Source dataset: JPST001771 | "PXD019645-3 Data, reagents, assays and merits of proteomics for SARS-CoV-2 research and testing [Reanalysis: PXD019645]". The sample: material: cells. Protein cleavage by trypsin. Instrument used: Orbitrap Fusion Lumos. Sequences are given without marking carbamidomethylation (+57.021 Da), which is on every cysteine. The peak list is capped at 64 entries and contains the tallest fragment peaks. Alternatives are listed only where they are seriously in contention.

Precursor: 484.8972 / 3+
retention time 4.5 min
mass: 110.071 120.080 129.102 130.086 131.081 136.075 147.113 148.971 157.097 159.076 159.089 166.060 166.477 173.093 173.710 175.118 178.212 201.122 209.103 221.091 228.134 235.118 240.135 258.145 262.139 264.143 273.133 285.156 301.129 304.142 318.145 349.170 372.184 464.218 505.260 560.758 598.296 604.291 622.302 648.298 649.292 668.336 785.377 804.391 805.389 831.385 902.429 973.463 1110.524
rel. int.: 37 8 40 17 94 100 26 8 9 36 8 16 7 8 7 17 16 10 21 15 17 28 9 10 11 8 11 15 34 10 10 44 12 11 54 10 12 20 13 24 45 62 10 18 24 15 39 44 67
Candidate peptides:
  SASPHAAYYGVSDK, 99%
Elemental formula: C64H93N17O22
Precursor mass error: +1.1 ppm
Explained intensity: 67%
Bonds covered: 11 of 13
Measured neutral mass: 1451.670 Da
Order not fixed by the main ion series: S1-A2, G10-V11
Explained peaks: H immonium 110.071, y1-H2O 129.102, y1-NH3 130.086, a2 131.081, Y immonium 136.075, y1 147.113, internal GV 157.097, b2 159.076, internal HA 209.103, internal YG 221.091, internal PH 235.118, y2 262.139, y3 349.170, y5 505.260, y11²⁺ 604.291, b7 622.302, y6 668.336, y7 831.385, y8 902.429, y9 973.463, y10 1110.524